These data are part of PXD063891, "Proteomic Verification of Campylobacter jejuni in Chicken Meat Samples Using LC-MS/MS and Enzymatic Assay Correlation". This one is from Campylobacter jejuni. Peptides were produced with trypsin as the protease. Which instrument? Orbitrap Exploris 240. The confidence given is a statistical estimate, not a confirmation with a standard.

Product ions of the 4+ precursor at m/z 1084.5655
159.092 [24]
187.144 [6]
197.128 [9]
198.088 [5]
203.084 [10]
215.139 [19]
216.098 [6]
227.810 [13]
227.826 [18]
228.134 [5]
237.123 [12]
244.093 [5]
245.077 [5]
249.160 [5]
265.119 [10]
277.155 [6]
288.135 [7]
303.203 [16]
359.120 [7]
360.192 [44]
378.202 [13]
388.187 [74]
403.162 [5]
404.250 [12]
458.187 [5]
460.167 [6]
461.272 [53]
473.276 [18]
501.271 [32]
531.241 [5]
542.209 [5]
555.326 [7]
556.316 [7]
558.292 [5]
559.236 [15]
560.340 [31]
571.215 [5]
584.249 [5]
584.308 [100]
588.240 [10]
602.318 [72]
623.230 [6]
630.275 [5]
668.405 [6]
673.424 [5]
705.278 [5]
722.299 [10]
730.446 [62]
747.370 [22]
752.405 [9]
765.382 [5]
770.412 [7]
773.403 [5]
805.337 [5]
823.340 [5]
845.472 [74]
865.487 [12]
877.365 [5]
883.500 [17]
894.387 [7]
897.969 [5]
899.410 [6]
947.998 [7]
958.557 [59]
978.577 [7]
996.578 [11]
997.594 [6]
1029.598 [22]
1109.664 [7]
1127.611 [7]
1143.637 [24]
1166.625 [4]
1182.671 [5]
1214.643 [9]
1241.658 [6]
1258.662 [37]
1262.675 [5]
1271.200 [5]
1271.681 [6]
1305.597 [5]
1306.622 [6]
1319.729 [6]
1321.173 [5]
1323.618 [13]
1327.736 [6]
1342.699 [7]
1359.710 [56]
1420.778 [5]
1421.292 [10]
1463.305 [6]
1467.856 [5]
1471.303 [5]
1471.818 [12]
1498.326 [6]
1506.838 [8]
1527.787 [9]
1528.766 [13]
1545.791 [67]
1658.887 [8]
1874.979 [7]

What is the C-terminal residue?
K (lysine).

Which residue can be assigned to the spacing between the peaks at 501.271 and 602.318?
Subtraction gives 101.047, which matches the residue mass of threonine (T) (101.048).

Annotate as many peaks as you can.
{"y3": 303.203, "y4": 404.250, "y5": 461.272, "y6": 560.340, "y7": 673.424, "y8": 730.446, "y9": 845.472, "y10": 958.557, "y11": 1029.598, "y12": 1143.637, "y13": 1258.662, "y14": 1359.710, "y15": 1545.791, "y15^2": 773.403, "y16": 1658.887, "y23^2": 1214.643, "y25^2": 1327.736, "y27^2": 1420.778, "y28^2": 1471.303, "b3": 388.187, "b4": 501.271, "b5": 602.318, "b6": 765.382, "b11": 1323.618, "y15-H2O": 1527.787, "y15-NH3": 1528.766, "y24-NH3^2": 1262.675, "b5-H2O": 584.308, "b6-H2O": 747.370, "b11-H2O": 1305.597, "a2": 197.128, "a3": 360.192, "a4": 473.276, "internal LT-CO": 187.144, "internal NT-H2O": 198.088, "internal LT": 215.139, "internal NT": 216.098, "internal LN": 228.134, "internal TY-CO": 237.123, "internal EN": 244.093, "internal DE": 245.077, "internal LY-CO": 249.160, "internal TY": 265.119, "internal LY": 277.155, "internal WT": 288.135, "internal DEN": 359.120, "internal YLT": 378.202, "internal WTD": 403.162, "internal DENV": 458.187, "internal TDEN": 460.167, "imm. W": 159.092, "y27^2 iso1": 1421.292, "y28^2 iso1": 1471.818}

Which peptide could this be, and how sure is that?
(pyro)-QLYLTYTDENVATSVILGKQQLNTIWTDNAIDGLVGTGVK (almost certain, 99%)

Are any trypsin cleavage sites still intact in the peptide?
Total missed: 1 (after K19).

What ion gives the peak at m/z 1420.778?
m/z 1420.778 is labelled y27^2, which refers to the last 27 residues (SVILGKQQLNTIWTDNAIDGLVGTGVK), charge 2+.

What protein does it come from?
Major outer membrane protein (cmp, J9PEC0), residues 122 to 161; number of other genes with the same peptide: 1.